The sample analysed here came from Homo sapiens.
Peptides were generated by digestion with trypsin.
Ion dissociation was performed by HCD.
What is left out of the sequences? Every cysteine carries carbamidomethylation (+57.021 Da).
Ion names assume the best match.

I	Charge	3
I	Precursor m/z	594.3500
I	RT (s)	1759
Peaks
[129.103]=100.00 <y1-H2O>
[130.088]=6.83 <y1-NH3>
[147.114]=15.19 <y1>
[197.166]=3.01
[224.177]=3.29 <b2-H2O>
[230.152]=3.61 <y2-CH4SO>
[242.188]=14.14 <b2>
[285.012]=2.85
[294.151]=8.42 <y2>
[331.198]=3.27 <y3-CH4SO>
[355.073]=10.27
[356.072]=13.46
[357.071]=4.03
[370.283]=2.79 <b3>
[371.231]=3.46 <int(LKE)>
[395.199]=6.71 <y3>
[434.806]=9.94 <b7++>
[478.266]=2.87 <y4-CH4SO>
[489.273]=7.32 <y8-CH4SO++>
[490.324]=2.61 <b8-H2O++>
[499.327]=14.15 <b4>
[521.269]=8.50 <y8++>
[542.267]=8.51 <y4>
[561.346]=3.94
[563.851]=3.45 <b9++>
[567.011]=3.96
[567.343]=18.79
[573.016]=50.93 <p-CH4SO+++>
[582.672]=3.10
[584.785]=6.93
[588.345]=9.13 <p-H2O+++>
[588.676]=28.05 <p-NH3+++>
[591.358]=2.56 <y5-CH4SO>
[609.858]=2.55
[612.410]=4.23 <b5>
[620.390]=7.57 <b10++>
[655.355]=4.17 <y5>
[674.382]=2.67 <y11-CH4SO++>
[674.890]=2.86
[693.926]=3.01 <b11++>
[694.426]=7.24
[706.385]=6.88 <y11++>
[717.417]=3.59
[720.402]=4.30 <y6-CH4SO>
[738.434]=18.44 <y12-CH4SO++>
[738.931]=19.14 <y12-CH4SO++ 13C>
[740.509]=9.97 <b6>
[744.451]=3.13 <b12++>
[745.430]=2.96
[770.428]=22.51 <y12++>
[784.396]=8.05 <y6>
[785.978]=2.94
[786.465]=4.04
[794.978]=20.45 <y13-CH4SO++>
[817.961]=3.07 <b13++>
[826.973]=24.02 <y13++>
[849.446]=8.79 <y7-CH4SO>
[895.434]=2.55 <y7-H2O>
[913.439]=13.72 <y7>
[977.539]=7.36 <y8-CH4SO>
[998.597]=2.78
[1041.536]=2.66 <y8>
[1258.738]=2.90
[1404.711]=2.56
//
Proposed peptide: KLKELKKEELFTM[+15.9949]K
Confidence in the match: 99%
Other possibilities: none
Modifications: oxidation on M13; Chemical formula: C81H141N19O23S; Cleavages seen: 13 of 13; Order taken from the database: none